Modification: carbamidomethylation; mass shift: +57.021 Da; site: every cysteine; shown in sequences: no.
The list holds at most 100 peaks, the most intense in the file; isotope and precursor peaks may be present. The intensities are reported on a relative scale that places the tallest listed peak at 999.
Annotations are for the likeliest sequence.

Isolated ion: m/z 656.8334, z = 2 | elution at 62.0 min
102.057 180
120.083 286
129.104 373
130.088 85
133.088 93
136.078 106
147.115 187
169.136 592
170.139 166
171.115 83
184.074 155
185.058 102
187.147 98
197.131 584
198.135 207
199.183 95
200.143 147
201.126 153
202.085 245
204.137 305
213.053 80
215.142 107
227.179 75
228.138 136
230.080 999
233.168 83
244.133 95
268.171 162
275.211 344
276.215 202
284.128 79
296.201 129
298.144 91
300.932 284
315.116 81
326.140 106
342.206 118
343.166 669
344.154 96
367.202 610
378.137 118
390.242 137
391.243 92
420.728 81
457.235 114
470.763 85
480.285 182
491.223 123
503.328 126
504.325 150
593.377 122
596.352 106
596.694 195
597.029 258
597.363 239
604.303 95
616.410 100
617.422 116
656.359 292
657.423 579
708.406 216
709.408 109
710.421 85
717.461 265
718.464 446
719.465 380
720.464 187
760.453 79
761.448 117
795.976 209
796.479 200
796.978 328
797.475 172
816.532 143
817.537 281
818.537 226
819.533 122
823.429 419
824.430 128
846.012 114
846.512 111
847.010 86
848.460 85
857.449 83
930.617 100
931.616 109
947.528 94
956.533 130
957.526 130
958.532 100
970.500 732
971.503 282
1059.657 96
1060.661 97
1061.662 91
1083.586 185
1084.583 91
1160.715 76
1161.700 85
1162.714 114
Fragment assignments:
imm F	120.083
y1-H2O	129.104
y1-NH3	130.088
imm Y	136.078
y1	147.115
a2	202.085
y2	204.137
b2-NH3	213.053
b2	230.080
b3-NH3	326.140
internal-DLL	342.206
b3	343.166
y3	367.202
internal-FDD	378.137
internal-LLY	390.242
internal-DDLL	457.235
y4	480.285
internal-DLFD	491.223
y5	593.377
y6	708.406
y6 isotope	709.408
y7	823.429
y7 isotope	824.430
y8	970.500
y8 isotope	971.503
y9	1083.586
y9 isotope	1084.583
Plausible peptides:
1) NDLFDDLLYGK (high)
Monoisotopic mass: 1311.6347 Da
Matched intensity: 37%
From protein: PucR family transcriptional regulator (RAK27_17025, A0AAW9JYG8)
Position in protein: 283-293
Taxon: Carnobacterium maltaromaticum
Precursor neutral mass: 1311.652 Da
Residues the ladder does not order: N1-D2

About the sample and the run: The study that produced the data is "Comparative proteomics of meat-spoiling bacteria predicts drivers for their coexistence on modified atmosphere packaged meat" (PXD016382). Sample conditions: material: bacterial cells; medium: meat simulation medium; time: exponential growth phase. Proteins were cut into peptides with trypsin. The peptide ions were fragmented by HCD; the mass spectrometer was Q Exactive HF-X.